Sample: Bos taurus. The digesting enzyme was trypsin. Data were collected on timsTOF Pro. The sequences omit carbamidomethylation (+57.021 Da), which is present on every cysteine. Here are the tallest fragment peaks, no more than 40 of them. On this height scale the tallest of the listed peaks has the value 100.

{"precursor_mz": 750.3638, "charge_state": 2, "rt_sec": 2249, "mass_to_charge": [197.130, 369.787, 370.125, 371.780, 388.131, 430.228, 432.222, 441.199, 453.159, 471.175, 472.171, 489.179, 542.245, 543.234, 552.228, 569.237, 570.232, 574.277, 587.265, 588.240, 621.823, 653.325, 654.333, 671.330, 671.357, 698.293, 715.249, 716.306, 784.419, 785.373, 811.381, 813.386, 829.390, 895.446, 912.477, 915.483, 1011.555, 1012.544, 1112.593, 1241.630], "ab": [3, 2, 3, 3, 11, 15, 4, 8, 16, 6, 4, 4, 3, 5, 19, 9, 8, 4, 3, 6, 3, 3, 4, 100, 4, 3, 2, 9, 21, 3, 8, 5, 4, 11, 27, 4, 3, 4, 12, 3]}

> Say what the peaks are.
{"430.228": "y4", "574.277": "y6 +GS", "671.330": "y7 +P", "784.419": "y8 +L", "912.477": "y9 +Q", "1011.555": "y10 +V", "1112.593": "y11 +T", "1241.630": "y12 +E", "388.131": "b3 +EEE", "489.179": "b4 +T", "588.240": "b5 +V", "716.306": "b6 +Q", "829.390": "b7 +L", "653.325": "y7-H2O", "895.446": "y9-NH3", "370.125": "b3-H2O", "471.175": "b4-H2O", "570.232": "b5-H2O", "698.293": "b6-H2O", "811.381": "b7-H2O"}

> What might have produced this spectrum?
EEETVQLPGSPEGK
Estimated probability: 99%
Other contenders: -

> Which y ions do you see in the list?
y4, y6, y7, y8, y9, y10, y11 and y12.

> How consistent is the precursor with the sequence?
The calculated value is m/z 750.3648, and the resulting error is -1.4 ppm.

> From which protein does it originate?
MGC140461 protein (MGC140461, A4IF76), residues 88 to 101.

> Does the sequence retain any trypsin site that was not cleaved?
No, none.